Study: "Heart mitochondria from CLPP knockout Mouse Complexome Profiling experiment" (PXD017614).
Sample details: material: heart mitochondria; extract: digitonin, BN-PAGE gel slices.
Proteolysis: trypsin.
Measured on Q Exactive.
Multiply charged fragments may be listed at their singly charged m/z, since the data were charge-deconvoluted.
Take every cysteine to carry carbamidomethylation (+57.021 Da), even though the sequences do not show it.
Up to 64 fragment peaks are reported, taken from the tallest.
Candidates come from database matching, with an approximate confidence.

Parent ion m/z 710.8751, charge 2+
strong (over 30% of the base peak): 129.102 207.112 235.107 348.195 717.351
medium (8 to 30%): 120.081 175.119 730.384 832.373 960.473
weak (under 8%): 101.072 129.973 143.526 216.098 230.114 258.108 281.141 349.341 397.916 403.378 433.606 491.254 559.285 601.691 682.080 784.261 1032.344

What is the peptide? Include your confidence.
SFLLKDPETSQR
ID confidence: confident, 99%

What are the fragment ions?
101.072: Q immonium, 120.081: F immonium, 175.119: y1, 207.112: a2, 216.098: internal SQ, 235.107: b2, 348.195: b3, 491.254: y4, 717.351: y6, 832.373: y7, 960.473: y8

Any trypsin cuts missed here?
1, C-terminal to K5.

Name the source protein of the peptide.
Serine hydroxymethyltransferase, mitochondrial (Shmt2, Q9CZN7), residues 470 to 481.

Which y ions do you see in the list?
y1, y4, y6, y7 and y8.

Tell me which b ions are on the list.
b2 and b3.